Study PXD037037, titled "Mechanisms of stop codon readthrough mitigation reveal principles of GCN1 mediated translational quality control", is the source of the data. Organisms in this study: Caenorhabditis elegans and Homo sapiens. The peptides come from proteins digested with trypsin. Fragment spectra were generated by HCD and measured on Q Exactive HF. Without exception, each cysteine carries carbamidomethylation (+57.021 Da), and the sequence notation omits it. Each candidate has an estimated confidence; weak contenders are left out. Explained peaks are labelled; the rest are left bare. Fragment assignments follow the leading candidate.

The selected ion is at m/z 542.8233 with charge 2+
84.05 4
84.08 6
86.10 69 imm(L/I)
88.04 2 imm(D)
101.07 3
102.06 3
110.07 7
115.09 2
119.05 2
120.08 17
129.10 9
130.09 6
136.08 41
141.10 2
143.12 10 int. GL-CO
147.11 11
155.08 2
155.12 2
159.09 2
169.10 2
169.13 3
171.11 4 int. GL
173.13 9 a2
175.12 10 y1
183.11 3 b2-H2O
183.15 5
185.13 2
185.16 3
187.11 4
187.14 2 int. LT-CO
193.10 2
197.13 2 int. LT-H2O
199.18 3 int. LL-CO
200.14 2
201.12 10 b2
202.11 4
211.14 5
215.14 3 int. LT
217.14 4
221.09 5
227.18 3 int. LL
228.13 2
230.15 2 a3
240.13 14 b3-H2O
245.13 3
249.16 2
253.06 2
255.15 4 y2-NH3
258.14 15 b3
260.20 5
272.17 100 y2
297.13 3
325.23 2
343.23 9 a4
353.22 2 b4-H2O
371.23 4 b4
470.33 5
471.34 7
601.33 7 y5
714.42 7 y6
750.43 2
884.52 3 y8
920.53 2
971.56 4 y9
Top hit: LSGLLTLDPR [99%]
Modifications: none
Explained intensity: 61%
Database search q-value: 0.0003
Protein's organism: Caenorhabditis elegans
Measured neutral mass: 1083.632 Da
Stretches of unproven order: T6-D8